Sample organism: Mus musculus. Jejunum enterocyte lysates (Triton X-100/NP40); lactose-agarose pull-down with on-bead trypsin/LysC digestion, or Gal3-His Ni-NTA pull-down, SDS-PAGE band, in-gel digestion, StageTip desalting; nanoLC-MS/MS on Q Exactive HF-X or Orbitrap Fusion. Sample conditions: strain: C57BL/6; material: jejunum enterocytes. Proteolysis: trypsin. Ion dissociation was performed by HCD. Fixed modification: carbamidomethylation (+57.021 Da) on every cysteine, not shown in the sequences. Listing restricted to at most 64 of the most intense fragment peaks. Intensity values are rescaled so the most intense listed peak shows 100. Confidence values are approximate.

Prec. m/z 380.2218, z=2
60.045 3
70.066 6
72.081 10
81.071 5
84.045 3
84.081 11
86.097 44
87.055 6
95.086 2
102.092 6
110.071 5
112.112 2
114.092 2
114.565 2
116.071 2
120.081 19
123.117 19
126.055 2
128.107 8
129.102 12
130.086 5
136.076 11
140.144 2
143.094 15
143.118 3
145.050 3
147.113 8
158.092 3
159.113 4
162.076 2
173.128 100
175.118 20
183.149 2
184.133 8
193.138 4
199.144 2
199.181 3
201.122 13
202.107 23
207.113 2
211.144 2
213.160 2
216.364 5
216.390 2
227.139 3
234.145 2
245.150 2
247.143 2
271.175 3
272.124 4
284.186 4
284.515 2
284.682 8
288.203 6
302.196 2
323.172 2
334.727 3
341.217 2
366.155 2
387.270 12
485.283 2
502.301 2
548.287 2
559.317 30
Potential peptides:
1. SLGDVLR | 98%
Mods: none | Calculated mass: 758.4287 Da | Error: +0.5 ppm | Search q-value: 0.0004 | Stretches of unproven order: S1-L2
Peak identities: a1 = 60.045 | V immonium = 72.081 | L/I immonium = 86.097 | y1-NH3 = 158.092 | a2 = 173.128 | y1 = 175.118 | b2 = 201.122 | int VL = 213.160 | y2-NH3 = 271.175 | int GDV = 272.124 | y2 = 288.203 | y3 = 387.270 | y4 = 502.301 | y5 = 559.317